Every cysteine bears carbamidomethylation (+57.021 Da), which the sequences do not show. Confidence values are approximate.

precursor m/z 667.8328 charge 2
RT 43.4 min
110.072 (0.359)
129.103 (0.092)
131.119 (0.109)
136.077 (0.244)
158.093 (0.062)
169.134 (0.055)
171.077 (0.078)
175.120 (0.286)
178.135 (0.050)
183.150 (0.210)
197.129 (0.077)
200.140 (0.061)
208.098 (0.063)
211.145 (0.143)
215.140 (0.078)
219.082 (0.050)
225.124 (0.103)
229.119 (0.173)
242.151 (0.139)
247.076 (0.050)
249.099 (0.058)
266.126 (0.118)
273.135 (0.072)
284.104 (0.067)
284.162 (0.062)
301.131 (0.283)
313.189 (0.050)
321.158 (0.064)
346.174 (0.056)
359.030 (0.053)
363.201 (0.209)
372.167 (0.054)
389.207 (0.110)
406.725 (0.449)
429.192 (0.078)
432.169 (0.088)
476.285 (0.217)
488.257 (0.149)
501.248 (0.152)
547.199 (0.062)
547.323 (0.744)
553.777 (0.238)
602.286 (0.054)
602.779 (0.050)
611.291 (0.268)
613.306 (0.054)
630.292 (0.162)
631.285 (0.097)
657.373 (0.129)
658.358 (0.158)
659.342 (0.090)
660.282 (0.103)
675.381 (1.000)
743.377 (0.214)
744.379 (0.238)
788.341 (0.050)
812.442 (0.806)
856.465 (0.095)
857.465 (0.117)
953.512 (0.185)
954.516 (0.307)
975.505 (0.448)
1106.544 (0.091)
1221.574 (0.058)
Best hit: LN(deam)MYHQALSTR
Reliability: very high, 99%
Modified residues: deamidation on N2 | Chemical formula: C57H91N17O18S | Precursor mass error: +4.6 ppm | Matched intensity: 68% | Precursor neutral mass: 1333.651 Da | Order taken from the database: S9-T10
Peaks accounted for: 675.381 = y6, 812.442 = y7, 547.323 = y5, 406.725 = y7(2+), 975.505 = y8, 110.072 = immonium H, 175.120 = y1, 301.131 = internal YH, 611.291 = y10(2+), 136.077 = immonium Y, 553.777 = y9(2+), 476.285 = y4, 363.201 = y3, 229.119 = b2, 658.358 = y6-NH3, 488.257 = y8(2+), 657.373 = y6-H2O, 266.126 = internal HQ, 660.282 = b5, 1106.544 = y9, 432.169 = internal MYH, 429.192 = internal YHQ, 273.135 = internal YH-CO, 547.199 = internal N(deam)MYH, 158.093 = y1-NH3, 1221.574 = y10, 346.174 = y3-NH3, 602.286 = y10-H2O(2+), 313.189 = internal QAL, 247.076 = internal N(deam)M, 219.082 = internal N(deam)M-CO, 788.341 = b6, 602.779 = y10-NH3(2+)

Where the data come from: Sample origin: Homo sapiens. Ions fragmented via HCD.